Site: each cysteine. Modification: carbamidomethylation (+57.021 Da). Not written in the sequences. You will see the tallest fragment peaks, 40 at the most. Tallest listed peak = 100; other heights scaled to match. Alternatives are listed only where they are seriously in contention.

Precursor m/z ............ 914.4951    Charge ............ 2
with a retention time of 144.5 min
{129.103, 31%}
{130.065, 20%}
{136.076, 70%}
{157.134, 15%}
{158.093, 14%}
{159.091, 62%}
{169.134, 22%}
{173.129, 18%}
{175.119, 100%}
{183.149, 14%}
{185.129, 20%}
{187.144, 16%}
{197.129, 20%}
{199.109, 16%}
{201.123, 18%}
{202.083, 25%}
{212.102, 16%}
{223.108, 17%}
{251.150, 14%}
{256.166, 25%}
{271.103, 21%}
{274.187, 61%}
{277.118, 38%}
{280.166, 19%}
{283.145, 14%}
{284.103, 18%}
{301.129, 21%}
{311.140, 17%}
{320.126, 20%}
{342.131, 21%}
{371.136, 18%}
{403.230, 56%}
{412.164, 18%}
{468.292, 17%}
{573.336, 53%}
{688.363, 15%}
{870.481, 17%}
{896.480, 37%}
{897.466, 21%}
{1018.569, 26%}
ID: ALAAASGGPNPVLSAFASAR 0.60
Fragment ions: 175.119 is y1+ | 1018.569 is y10+ | 185.129 is b2+ | 256.166 is b3+ | 158.093 is y1-NH3+ | 157.134 is a2+

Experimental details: The sample originates from Chlamydomonas reinhardtii. Sample conditions: strain: M32; genotype: wild type; material: isolated cilia. The digestion used trypsin. Data were collected with HCD fragmentation on Q Exactive HF.